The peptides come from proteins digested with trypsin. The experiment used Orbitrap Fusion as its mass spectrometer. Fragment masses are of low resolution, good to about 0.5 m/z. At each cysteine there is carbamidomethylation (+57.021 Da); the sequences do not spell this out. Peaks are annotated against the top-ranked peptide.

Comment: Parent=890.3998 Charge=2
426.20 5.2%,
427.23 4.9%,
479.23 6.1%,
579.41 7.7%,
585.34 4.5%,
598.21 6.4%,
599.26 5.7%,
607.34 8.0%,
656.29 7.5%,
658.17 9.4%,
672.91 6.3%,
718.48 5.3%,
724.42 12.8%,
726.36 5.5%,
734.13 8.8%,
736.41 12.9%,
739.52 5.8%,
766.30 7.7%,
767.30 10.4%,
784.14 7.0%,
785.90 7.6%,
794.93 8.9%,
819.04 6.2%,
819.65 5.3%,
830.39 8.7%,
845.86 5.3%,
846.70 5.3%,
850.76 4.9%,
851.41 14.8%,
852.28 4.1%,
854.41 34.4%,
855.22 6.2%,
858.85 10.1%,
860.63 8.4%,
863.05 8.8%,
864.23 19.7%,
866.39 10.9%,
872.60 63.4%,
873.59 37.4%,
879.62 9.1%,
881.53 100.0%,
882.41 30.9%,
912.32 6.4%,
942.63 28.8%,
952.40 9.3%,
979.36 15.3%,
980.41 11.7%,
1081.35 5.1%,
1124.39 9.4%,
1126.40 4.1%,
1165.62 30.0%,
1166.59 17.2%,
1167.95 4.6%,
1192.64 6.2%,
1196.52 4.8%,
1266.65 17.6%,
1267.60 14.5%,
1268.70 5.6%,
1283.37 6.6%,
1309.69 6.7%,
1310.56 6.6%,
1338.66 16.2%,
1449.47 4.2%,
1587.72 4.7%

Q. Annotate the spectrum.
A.
- 479.23: y5
- 598.21: b5-NH3
- 607.34: y6
- 718.48: y7-H2O
- 724.42: y13-H2O++
- 736.41: y7
- 851.41: y8
- 852.28: y8 iso1
- 881.53: p-H2O++
- 979.36: y9
- 980.41: y9 iso1
- 1165.62: y10
- 1166.59: y10 iso1
- 1266.65: y11
- 1267.60: y11 iso1

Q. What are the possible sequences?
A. QWQATWQDEQTSGSK
Confidence: firm

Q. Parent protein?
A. Uncharacterized protein (KP509_20G033200, A0A8T2SF07), residues 288 to 302.

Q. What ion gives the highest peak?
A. What appears at m/z 881.53 is p-H2O++, namely the whole peptide after loss of water.